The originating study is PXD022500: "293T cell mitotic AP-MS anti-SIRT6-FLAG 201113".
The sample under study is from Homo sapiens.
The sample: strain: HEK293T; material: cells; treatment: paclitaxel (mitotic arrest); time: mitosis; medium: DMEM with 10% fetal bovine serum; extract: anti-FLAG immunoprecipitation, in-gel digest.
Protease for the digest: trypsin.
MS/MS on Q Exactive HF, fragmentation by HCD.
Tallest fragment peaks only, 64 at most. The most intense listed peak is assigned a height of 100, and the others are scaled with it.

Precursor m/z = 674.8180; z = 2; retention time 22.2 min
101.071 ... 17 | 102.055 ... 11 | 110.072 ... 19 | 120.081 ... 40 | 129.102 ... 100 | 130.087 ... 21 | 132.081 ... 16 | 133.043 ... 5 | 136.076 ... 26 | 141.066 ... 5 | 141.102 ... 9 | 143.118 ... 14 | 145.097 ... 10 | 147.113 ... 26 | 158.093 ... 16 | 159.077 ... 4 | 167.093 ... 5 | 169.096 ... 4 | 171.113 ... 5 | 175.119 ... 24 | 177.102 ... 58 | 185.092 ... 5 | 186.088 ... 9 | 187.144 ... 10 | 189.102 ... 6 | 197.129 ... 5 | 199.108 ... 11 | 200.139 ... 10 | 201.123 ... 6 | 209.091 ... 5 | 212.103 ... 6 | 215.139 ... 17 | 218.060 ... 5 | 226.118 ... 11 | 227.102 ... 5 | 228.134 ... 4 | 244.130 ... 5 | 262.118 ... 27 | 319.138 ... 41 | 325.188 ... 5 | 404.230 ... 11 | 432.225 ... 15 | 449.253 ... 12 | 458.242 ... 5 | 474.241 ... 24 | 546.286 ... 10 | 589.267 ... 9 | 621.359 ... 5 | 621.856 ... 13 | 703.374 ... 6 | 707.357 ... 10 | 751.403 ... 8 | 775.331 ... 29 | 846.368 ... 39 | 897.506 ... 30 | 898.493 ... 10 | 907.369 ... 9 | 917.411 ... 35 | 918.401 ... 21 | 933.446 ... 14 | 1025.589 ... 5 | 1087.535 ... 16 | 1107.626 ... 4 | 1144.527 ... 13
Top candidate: [Carbamidomethyl]-FGGLAAGEDNGQR
Confidence: strong
PTMs: carbamidomethylation on the N-terminus
Formula: C55H85N19O21
Calculated monoisotopic mass: 1347.6167 Da
Backbone bonds with an ion: 9 of 12
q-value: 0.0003
From protein: Alkyldihydroxyacetonephosphate synthase, peroxisomal (AGPS, O00116)
Residues: 491-503
Observed mass: 1347.621 Da
What each peak is: immonium Q at 101.071; immonium E at 102.055; immonium F at 120.081; y1-NH3 at 158.093; y1 at 175.119; a1 at 177.102; internal GGL at 228.134; b2 at 262.118; b3 at 319.138; a4 at 404.230; b4 at 432.225; y4 at 474.241; y5 at 589.267; y7 at 775.331; y8 at 846.368; y9 at 917.411; y12 at 1144.527